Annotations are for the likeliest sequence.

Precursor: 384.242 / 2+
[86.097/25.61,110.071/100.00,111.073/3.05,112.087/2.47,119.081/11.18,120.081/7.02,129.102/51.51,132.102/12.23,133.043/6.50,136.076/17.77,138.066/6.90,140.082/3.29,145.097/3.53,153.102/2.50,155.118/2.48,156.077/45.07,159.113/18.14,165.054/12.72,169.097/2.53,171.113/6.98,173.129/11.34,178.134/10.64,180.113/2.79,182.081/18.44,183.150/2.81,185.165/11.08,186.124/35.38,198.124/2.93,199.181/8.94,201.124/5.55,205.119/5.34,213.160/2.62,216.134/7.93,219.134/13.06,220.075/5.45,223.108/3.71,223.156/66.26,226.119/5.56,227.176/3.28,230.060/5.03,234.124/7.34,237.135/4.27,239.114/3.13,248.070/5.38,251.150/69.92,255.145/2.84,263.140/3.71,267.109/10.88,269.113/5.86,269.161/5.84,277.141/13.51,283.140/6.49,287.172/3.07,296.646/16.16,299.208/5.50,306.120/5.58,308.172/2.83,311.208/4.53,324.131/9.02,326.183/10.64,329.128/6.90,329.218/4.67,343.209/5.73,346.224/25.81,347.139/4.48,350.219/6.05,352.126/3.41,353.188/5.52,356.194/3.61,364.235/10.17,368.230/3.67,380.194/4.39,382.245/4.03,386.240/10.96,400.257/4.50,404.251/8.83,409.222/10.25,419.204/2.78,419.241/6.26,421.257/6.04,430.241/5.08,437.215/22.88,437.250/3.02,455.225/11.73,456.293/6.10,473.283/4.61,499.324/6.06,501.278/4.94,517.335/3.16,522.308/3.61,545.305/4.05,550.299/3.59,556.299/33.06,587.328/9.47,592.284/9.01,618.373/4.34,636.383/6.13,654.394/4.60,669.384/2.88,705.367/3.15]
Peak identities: y1 132.102, y2 219.134, y4 404.251, y5 517.335, b2 251.150, b3 364.235, b4 421.257, b6 636.383, y2-H2O 201.124, y3-H2O 329.218, y4-H2O 386.240, y5-H2O 499.324, b3-H2O 346.224, b6-H2O 618.373, a2 223.156, IGK internal 299.208, immonium L/I 86.097, immonium H 110.071, immonium H isotope 111.073
Matches:
  HLIGKSL (0.80)
  HIIGKSI (0.15)
I/L variants: identical fragment masses.
Observed mass: 766.469 Da

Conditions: Sample organism: Caenorhabditis elegans. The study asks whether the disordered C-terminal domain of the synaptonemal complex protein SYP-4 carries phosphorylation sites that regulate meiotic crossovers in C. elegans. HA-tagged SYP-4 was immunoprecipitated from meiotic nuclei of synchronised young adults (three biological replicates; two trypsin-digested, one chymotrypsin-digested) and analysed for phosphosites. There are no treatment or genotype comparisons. Experimental condition: strain: syp-4::ha(ie29); gfp::cosa-1(meIs8); genotype: HA-tagged SYP-4, GFP-tagged COSA-1; material: meiotic nuclei from germline; time: young adult (48 hours after L1); medium: peptone-enriched nematode growth medium with E. coli OP50; treatment: bait: anti-HA antibody (SYP-4::HA); extract: anti-HA immunoprecipitation, in-gel digestion. Proteolysis: chymotrypsin.